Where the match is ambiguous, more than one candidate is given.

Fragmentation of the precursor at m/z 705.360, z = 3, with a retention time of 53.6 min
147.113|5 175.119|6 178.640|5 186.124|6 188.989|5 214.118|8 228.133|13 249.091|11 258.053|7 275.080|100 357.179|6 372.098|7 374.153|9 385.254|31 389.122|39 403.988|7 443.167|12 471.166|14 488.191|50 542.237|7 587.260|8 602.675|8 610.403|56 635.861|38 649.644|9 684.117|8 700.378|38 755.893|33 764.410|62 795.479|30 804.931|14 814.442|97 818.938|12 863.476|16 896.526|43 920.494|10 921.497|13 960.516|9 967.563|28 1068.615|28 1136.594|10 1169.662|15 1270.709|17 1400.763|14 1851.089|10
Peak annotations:
* 175.119 = y_1
* 186.124 = int NV-CO
* 214.118 = int NV
* 228.133 = int VQ
* 258.053 = b_2-NH3
* 275.080 = b_2
* 357.179 = int VQE
* 372.098 = b_3-NH3
* 385.254 = y_3
* 389.122 = b_3
* 471.166 = b_4-NH3
* 488.191 = b_4
* 587.260 = b_5
* 610.403 = y_5
* 635.861 = y_12^2
* 700.378 = y_13^2
* 755.893 = y_14-NH3^2
* 764.410 = y_14^2
* 795.479 = y_7
* 804.931 = y_15-H2O^2
* 863.476 = y_16^2
* 896.526 = y_8
* 920.494 = y_17^2
* 967.563 = y_9
* 1068.615 = y_10
* 1169.662 = y_11
* 1270.709 = y_12
What it could be:
1. NC[+57.0215]NVVQETTTATGQPKPLR: secure
Modified residues: carbamidomethylation on C2; Calculated mass: 2113.0586 Da; Intensity explained: 74%; Cleavages seen: 14 of 18; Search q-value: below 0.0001; Protein match: K Homology domain-containing protein (fubl-2, Q23487); Taxon: Caenorhabditis elegans; Neutral mass: 2113.058 Da

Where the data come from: The sample material stems from Caenorhabditis elegans. The sample: material: whole worms; extract: tryptic digest of worm lysate. Proteins were subjected to digestion with trypsin. The instrument used was Q Exactive.